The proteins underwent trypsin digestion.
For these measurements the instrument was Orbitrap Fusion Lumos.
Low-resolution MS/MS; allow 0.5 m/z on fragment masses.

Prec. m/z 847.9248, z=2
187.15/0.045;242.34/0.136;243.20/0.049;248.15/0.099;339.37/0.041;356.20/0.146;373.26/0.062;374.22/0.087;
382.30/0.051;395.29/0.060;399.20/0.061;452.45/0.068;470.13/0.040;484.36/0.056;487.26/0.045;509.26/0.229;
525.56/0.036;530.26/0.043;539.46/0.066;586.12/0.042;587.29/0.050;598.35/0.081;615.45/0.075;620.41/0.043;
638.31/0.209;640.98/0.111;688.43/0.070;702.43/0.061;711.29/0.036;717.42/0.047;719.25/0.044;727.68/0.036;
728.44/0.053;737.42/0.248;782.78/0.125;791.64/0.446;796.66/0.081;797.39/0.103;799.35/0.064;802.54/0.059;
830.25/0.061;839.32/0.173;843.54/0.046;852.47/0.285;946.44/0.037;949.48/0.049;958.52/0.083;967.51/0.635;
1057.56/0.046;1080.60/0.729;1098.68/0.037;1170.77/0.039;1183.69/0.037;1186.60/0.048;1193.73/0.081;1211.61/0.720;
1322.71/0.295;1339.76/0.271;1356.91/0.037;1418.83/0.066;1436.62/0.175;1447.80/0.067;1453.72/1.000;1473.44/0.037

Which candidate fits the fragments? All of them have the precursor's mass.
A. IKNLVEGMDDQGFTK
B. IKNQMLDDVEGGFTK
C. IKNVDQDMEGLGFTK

Option B.

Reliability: secure, 99%
What each peak is:
  242.34 b2
  248.15 y2
  339.37 b3-17
  356.20 b3
  395.29 y3
  484.36 b4
  509.26 y5
  587.29 a5
  598.35 b5-17
  615.45 b5
  620.41 y6-18
  638.31 y6
  711.29 b6-17
  728.44 b6
  737.42 y7
  791.64 y14^2
  843.54 b7
  852.47 y8
  949.48 y9-18
  958.52 b8
  967.51 y9
  1057.56 b9
  1080.60 y10
  1186.60 b10
  1211.61 y11
  1322.71 y12-17
  1339.76 y12
  1436.62 y13-17
  1447.80 b13
  1453.72 y13